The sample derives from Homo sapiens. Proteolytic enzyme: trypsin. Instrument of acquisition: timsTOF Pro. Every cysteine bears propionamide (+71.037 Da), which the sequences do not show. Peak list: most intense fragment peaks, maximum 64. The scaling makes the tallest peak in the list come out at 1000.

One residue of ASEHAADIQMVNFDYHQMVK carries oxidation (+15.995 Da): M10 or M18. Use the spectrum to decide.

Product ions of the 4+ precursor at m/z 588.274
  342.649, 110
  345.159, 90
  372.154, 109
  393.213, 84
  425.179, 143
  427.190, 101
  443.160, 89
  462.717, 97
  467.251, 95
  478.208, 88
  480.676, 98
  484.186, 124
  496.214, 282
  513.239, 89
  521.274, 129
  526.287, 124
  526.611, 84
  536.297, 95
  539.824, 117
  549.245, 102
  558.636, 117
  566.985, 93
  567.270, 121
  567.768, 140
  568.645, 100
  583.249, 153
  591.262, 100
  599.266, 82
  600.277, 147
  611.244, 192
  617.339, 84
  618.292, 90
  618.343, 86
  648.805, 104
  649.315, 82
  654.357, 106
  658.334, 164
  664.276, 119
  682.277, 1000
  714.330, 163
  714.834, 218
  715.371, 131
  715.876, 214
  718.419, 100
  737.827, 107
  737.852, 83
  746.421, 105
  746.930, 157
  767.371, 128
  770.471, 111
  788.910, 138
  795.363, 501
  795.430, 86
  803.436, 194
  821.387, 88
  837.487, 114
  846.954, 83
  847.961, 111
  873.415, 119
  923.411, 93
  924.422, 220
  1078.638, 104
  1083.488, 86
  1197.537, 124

The modification is placed on M18, which gives ASEHAADIQMVNFDYHQM(+15.99)VK. Ion evidence (y4 at 521.274, y5 at 658.334 and y9 at 1197.537) fits M18, not M10.

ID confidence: confident
Peak labels: internal MVN at 345.159; y3 at 393.213; b4 at 425.179; b5-H2O at 478.208; b5 at 496.214; y4 at 521.274; b6-H2O at 549.245; y9-CH4SO++ at 567.270; y9-CH4SO++ 13C at 567.768; y9++ at 599.266; y10++ at 648.805; y5 at 658.334; b7-H2O at 664.276; b7 at 682.277; y11++ at 714.330; y11++ 13C at 714.834; a8 at 767.371; b8 at 795.363; y6 at 821.387; b9 at 923.411; y8 at 1083.488; y9 at 1197.537